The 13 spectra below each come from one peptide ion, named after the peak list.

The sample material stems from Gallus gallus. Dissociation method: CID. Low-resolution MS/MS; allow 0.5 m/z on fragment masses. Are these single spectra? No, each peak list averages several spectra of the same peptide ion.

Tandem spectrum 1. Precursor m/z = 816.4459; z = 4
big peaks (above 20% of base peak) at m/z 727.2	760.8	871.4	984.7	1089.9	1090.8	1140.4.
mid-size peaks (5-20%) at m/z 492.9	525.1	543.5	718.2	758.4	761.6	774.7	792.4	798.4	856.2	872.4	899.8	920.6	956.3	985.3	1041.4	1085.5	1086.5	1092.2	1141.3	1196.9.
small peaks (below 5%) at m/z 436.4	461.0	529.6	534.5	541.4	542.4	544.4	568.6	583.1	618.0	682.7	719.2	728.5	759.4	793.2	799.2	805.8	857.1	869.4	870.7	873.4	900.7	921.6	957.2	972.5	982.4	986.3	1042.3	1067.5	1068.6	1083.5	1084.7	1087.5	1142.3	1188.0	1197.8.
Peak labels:
541.4	b5
543.5	b11++
718.2	y13++
727.2	y20+++
758.4	b8
759.4	b8 13C
760.8	y21+++
798.4	y22+++
856.2	y15++
871.4	b9
872.4	b9 13C
899.8	y16++
920.6	y8
921.6	y8 13C
956.3	y17++
984.7	y18++ or b10
1041.4	y19++
1085.5	b11
1086.5	b11 13C
1089.9	y20++
1140.4	y21++
1196.9	y22++
Call: TRAPDCGGILTPLGLSYLAEVSKPHAEVVLR - very high
Formula: C145H240N40O43S; Theoretical neutral mass: 3261.7544 Da; Order taken from the database: T1-D5, C6-G8, L13-G14, Y17-L18, A19-K23, P24-R31

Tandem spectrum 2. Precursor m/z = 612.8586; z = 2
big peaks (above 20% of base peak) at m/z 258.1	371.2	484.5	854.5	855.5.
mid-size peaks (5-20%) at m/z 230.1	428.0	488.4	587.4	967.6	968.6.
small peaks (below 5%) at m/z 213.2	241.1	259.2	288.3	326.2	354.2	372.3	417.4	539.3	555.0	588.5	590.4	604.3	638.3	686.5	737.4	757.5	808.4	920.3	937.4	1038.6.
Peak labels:
230.1	a2
241.1	b2-NH3
258.1	b2
288.3	y2
371.2	b3
372.3	b3 13C
417.4	y3
428.0	y8++
484.5	y9++
488.4	y4
539.3	b5
587.4	y5
588.5	y5 13C
638.3	b6
686.5	y6
737.4	b7
808.4	b8
854.5	y8
855.5	y8 13C
937.4	b9
967.6	y9
968.6	y9 13C
Call: WALPAVVAELR - very high
Formula: C58H93N15O14; Theoretical neutral mass: 1223.7026 Da; Order taken from the database: W1-A2, P4-A5, L10-R11

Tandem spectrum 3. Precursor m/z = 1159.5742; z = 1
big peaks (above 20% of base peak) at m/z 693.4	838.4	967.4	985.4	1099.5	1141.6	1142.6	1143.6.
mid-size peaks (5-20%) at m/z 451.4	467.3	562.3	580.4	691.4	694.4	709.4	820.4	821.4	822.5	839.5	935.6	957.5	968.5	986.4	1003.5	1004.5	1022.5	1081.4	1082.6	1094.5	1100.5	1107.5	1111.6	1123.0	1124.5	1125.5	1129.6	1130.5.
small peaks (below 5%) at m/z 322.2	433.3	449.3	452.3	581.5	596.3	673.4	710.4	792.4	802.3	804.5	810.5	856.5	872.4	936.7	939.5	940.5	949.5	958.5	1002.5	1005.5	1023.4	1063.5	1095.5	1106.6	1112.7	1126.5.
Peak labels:
451.4	y3
452.3	y3 13C
580.4	b5 or y4
691.4	b6-H2O
693.4	y5
694.4	y5 13C
709.4	b6
710.4	b6 13C
820.4	b7-H2O
821.4	b7-H2O 13C
838.4	b7
839.5	b7 13C
935.6	y7
936.7	y7 13C
957.5	a8
967.4	b8-H2O
968.5	b8-H2O 13C
985.4	b8
986.4	b8 13C
1004.5	y8-H2O
1005.5	y8-H2O 13C
1141.6	precursor-H2O
Call: HSLELEEFR - very high
Formula: C51H78N14O17; Theoretical neutral mass: 1158.5669 Da; Order taken from the database: H1-S2, L3-E4, L5-E6

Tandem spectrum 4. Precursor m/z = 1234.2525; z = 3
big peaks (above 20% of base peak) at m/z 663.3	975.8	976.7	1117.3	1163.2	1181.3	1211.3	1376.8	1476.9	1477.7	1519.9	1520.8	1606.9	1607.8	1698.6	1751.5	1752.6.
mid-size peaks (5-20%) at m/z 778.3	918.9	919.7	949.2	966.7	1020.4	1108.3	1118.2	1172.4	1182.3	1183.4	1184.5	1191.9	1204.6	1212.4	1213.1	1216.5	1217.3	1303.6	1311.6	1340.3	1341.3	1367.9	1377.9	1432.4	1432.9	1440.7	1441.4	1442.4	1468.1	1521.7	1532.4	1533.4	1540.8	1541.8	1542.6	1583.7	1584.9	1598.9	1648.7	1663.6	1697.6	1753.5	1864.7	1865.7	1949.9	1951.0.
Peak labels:
663.3	y5
778.3	y6
918.9	y15++
949.2	b8
975.8	y16++
1020.4	y8
1117.3	y19++
1181.3	y20++
1183.4	y9
1184.5	y9 13C
1211.3	b10
1212.4	b10 13C
1303.6	y22++
1311.6	y10
1340.3	b11
1341.3	b23++
1376.8	y23++
1440.7	y11
1441.4	y24++
1476.9	y25++
1519.9	b26++
1583.7	b27++
1606.9	y27++
1648.7	b28++
1663.6	y28++
1697.6	b29++
1751.5	b15
1752.6	b15 13C
1864.7	b16
1865.7	b16 13C
1949.9	y16
1951.0	y16 13C
Call: SQC(+57.02)IMEAEFDEKPADLPSLVEKYIEDKEVC(+57.02)K - very high
Formula: C160H254N38O56S3; Theoretical neutral mass: 3699.7358 Da; Order taken from the database: S1-C3, M5-E6, P13-D15, P17-V20, I24-E25, C30-K31

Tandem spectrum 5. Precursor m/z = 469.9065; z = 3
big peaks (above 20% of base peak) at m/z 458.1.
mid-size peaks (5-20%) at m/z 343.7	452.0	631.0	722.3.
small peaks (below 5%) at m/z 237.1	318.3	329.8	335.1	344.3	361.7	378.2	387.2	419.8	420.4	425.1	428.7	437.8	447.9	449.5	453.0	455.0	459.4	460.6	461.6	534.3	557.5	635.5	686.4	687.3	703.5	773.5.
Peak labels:
343.7	b5++
361.7	y7++
534.3	y5
635.5	y6
686.4	b5
687.3	b5 13C
722.3	y7
Call: LREWTSTNAMAK - high
Formula: C60H98N18O19S; Theoretical neutral mass: 1406.6976 Da; Order taken from the database: L1-T5, N8-K12

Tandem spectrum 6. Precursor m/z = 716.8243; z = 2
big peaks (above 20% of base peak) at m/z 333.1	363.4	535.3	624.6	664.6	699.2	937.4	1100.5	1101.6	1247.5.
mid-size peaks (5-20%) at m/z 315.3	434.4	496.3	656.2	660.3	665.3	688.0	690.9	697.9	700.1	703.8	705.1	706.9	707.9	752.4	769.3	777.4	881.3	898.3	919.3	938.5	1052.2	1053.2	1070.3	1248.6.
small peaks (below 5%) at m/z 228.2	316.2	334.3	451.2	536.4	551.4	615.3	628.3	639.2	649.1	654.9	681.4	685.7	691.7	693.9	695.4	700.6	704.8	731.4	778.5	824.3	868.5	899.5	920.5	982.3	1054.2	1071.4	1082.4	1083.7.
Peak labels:
333.1	b3
434.4	y4
496.3	b4
535.3	y5
536.4	y5 13C
624.6	y10++
628.3	a5
639.2	b5-NH3
656.2	b5
660.3	y11++
769.3	b6
777.4	y7
778.5	y7 13C
881.3	b7-NH3
898.3	b7
937.4	y8
938.5	y8 13C
982.3	b8-NH3
1070.3	b9
1071.4	b9 13C
1082.4	y9-H2O
1100.5	y9
1101.6	y9 13C
1247.5	y10
1248.6	y10 13C
Call: NAFYC(+57.02)LETASEK - very high
Formula: C62H93N15O22S; Theoretical neutral mass: 1431.6340 Da; Order taken from the database: S10-K12

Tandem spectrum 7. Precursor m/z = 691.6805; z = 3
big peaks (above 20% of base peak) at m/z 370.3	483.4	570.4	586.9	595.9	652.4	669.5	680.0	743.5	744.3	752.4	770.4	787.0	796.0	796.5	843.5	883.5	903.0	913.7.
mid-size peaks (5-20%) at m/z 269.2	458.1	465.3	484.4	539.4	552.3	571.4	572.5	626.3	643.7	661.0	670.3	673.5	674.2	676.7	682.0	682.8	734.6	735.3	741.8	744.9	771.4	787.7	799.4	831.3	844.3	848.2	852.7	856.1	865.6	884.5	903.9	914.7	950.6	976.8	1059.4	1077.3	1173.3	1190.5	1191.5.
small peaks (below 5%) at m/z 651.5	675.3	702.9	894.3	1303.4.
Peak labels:
586.9	b6
643.7	y11++
674.2	b7
675.3	b7 13C
680.0	b13++
735.3	y13-NH3++ or y13-H2O++
743.5	y13++
787.0	b8
903.0	y17++
1059.4	y9-NH3
Call: MHGASCSLPLHPQAAFLHR - very high
Formula: C91H141N29O23S2; Theoretical neutral mass: 2072.0197 Da; Order taken from the database: M1-H2, G3-C6, P9-Q13, A14-R19

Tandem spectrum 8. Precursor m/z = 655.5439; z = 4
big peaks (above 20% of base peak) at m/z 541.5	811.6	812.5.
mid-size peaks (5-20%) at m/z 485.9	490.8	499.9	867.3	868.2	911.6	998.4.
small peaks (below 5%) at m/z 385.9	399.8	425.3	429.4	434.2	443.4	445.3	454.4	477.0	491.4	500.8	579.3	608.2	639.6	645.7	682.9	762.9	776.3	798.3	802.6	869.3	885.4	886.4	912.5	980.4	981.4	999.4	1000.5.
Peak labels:
443.4	b8++
499.9	b9++
541.5	y15+++
811.6	y15++
885.4	b8
911.6	y17++
980.4	b9-H2O
981.4	b9-H2O 13C
998.4	b9
999.4	b9 13C
Call: GGHWSC(+57.02)ISLPC(+57.02)SGSC(+57.02)SIDGGFHIK - high
Formula: C111H167N33O35S3; Theoretical neutral mass: 2618.1464 Da; Order taken from the database: G1-I7, P10-K24

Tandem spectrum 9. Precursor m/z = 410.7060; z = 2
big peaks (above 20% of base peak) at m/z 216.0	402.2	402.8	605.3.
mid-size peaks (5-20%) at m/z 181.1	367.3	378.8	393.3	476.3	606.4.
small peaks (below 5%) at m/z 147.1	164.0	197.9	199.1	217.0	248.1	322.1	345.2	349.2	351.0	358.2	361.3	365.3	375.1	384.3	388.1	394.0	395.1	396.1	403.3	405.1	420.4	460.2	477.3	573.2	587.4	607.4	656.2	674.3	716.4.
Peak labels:
147.1	y1
199.1	b2-NH3
216.0	b2
248.1	y2
345.2	b3
361.3	y3
367.3	y6++
460.2	b4
476.3	y4
477.3	y4 13C
573.2	b5
587.4	y5-H2O
605.3	y5
606.4	y5 13C
674.3	b6
716.4	y6-NH3
Call: SQEDLTK - very high
Formula: C33H57N9O15; Theoretical neutral mass: 819.3974 Da; Order taken from the database: none

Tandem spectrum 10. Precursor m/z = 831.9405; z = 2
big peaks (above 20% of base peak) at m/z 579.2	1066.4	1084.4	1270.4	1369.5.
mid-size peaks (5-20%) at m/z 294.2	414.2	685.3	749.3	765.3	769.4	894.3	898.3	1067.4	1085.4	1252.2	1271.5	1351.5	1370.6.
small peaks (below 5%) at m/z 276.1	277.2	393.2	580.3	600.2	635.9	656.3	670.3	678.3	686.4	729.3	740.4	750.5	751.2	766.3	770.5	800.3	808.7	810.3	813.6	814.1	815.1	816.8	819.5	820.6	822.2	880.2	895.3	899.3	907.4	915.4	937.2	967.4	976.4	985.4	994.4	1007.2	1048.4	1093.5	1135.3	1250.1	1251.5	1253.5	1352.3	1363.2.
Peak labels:
276.1	y2-H2O
294.2	y2
393.2	y3
579.2	y4
580.3	y4 13C
656.3	b6
678.3	y5
751.2	b7-H2O
765.3	y6
766.3	y6 13C
769.4	b7
770.5	b7 13C
894.3	y7
895.3	y7 13C
898.3	b8
899.3	b8 13C
985.4	b9
1066.4	b10-H2O
1084.4	b10
1085.4	b10 13C
1270.4	b11
1271.5	b11 13C
1351.5	b12-H2O
1352.3	b12-H2O 13C
1369.5	b12
1370.6	b12 13C
Call: VVTLDQIESVWVQF - very high
Formula: C78H119N17O23; Theoretical neutral mass: 1661.8665 Da; Order taken from the database: V1-Q6, Q13-F14

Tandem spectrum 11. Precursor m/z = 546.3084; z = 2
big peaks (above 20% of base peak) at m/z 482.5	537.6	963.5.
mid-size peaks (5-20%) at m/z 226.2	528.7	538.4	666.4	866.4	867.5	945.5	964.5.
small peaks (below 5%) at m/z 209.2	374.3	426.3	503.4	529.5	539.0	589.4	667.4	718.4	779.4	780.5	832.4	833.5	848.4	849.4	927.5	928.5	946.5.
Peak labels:
209.2	b2-NH3
226.2	b2
374.3	y3
426.3	b4
482.5	y8++
537.6	precursor-H2O++
589.4	b5
666.4	y5
667.4	y5 13C
718.4	b6
779.4	y6
780.5	y6 13C
832.4	b7
833.5	b7 13C
848.4	y7-H2O
866.4	y7
867.5	y7 13C
927.5	b8-H2O
928.5	b8-NH3
945.5	b8
963.5	y8
964.5	y8 13C
Call: KPSLYENIK - very high
Formula: C50H82N12O15; Theoretical neutral mass: 1090.6023 Da; Order taken from the database: none

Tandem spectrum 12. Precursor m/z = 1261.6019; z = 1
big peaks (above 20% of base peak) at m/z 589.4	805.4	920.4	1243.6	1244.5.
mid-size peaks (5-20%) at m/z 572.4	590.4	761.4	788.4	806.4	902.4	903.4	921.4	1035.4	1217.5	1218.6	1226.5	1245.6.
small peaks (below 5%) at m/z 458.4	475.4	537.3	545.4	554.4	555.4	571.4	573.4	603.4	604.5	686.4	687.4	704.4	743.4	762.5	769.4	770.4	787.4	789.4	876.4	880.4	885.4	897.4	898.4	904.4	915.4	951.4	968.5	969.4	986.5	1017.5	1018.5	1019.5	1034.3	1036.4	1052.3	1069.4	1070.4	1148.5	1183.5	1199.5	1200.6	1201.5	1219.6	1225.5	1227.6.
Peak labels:
572.4	y5-NH3
573.4	y5-NH3 13C
589.4	y5
590.4	y5 13C
704.4	y6
805.4	y7
806.4	y7 13C
920.4	y8
921.4	y8 13C
1035.4	y9
1036.4	y9 13C
1148.5	y10
1243.6	precursor-H2O
Call: ILDDTDNQATR - very high
Formula: C50H84N16O22; Theoretical neutral mass: 1260.5946 Da; Order taken from the database: N7-R11

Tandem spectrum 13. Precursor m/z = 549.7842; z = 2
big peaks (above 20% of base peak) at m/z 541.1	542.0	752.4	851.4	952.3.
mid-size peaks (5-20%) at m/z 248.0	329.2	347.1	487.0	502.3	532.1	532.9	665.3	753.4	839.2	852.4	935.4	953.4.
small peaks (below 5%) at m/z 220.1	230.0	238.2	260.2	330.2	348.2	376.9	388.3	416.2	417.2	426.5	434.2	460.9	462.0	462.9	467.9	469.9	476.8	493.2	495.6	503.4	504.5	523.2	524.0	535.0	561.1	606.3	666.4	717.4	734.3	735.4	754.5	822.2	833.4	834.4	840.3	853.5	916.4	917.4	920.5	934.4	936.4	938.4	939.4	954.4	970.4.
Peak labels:
220.1	a2
230.0	b2-H2O
248.0	b2
260.2	y2
329.2	b3-H2O
347.1	b3
388.3	y3
416.2	b4-H2O
469.9	y8++
502.3	y4
503.4	y4 13C
541.1	precursor-H2O++
665.3	y5
666.4	y5 13C
734.3	y6-H2O
735.4	y6-NH3
752.4	y6
753.4	y6 13C
839.2	b7
840.3	b7 13C
851.4	y7
852.4	y7 13C
934.4	b8-H2O
935.4	b8-NH3
936.4	b8-NH3 13C
938.4	y8
939.4	y8 13C
952.3	b8
953.4	b8 13C
Call: C(+57.02)SVSYNKIK - very high
Formula: C47H79N13O15S; Theoretical neutral mass: 1097.5539 Da; Order taken from the database: none